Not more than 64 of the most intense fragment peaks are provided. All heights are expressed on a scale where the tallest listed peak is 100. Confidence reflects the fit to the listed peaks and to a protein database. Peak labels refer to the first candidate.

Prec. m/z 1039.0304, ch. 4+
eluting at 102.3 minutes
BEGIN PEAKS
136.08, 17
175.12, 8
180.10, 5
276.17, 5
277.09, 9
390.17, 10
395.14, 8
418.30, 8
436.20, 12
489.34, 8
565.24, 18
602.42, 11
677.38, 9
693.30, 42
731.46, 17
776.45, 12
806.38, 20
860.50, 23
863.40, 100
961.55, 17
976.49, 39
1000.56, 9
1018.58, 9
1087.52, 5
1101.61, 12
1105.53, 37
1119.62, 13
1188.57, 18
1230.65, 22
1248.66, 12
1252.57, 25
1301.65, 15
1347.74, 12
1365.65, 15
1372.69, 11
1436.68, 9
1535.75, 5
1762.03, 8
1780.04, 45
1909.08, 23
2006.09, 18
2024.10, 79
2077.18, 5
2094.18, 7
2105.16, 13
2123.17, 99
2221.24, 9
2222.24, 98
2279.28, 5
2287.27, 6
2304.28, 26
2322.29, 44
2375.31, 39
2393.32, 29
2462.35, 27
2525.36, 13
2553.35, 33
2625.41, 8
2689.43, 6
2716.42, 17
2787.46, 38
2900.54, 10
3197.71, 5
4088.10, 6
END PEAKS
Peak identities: 175.12 y1; 276.17 y2; 436.20 y3; 565.24 y4; 693.30 y5; 806.38 y6; 863.40 y7; 976.49 y8; 1105.53 y9; 1252.57 y10; 1365.65 y11; 1436.68 y12; 418.30 b1; 489.34 b2; 602.42 b3; 731.46 b4; 860.50 b5; 961.55 b6; 1018.58 b7; 1119.62 b8; 1248.66 b9; 1347.74 b10; 1780.04 b11; 1909.08 b12; 2024.10 b13; 2123.17 b14; 2222.24 b15; 1087.52 y9-H2O; 1188.57 y10-CH4SO; 1301.65 y11-CH4SO; 1372.69 y12-CH4SO; 1535.75 y13-CH4SO; 1000.56 b7-H2O; 1101.61 b8-H2O; 1230.65 b9-H2O; 1762.03 b11-H2O; 2006.09 b13-H2O; 2105.16 b14-H2O; 277.09 int. M[Oxidation]E; 390.17 int. LM[Oxidation]E; 395.14 int. AC[Carbamidomethyl]Y; 677.38 int. K[TMTpro]ED; 776.45 int. VK[TMTpro]ED; 136.08 immonium Y
Sequences that fit:
* [TMTpro]-LALEETGTEVK[TMTpro]EDVVTAC[Carbamidomethyl]YALM[Oxidation]ELGIQEC[Carbamidomethyl]TR, high
Modifications: a TMTpro tag on the N-terminus, a TMTpro tag on K11, carbamidomethylation on C18, oxidation on M22 and carbamidomethylation on C29
Chemical formula: C165[13C]14H296N40[15N]4O61S3
Monoisotopic mass: 4152.0926 Da
Intensity explained: 75%
Bond coverage: 27 of 30
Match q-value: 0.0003
From protein: Neurochondrin (Ncdn, O35095)
Position in protein: 320-350
Protein's organism: Rattus norvegicus
Stretches of unproven order: T16-Y19

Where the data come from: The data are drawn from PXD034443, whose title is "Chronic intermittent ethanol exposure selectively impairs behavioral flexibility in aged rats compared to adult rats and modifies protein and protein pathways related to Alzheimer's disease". The sample analysed here came from Rattus norvegicus. Sample conditions: material: hippocampus; time: young adult (8 weeks old at start); tmt mix: ethanol gavage and water gavage rats; fraction: 20. The digest was prepared with trypsin. Analysis was carried out on Q Exactive HF.